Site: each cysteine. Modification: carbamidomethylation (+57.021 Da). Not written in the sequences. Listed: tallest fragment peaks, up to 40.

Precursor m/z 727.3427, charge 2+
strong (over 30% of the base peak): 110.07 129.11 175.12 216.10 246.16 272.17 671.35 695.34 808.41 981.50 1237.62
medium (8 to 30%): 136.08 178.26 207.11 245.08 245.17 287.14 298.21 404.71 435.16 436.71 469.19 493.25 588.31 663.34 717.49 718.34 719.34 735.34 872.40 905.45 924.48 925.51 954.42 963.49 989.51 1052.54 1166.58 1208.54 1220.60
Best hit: (pyro)-QLEDIHM(ox)NVEAR
Probability: 0.99
Competing matches: none
Mods: cyclisation to pyroglutamate on the N-terminus and oxidation on M7
Calculated monoisotopic mass: 1452.6667 Da
Explained intensity: 47%
Peaks accounted for: 110.07 = H immonium; 175.12 = y1; 207.11 = b2-H2O; 246.16 = y2; 404.71 = y7-CH4SO 2+; 436.71 = y7 2+; 469.19 = b4; 493.25 = y8 2+; 588.31 = y5; 671.35 = y6-CH4SO; 695.34 = prec-CH4SO 2+; 718.34 = prec-H2O 2+; 719.34 = b6; 735.34 = y6; 808.41 = y7-CH4SO; 872.40 = y7; 1208.54 = b10

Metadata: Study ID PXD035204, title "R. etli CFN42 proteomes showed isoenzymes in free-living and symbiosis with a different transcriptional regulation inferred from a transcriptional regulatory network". Source organism: Rhizobium etli CFN 42. The protease used was trypsin. Spectra were acquired by HCD fragmentation; the instrument was LTQ.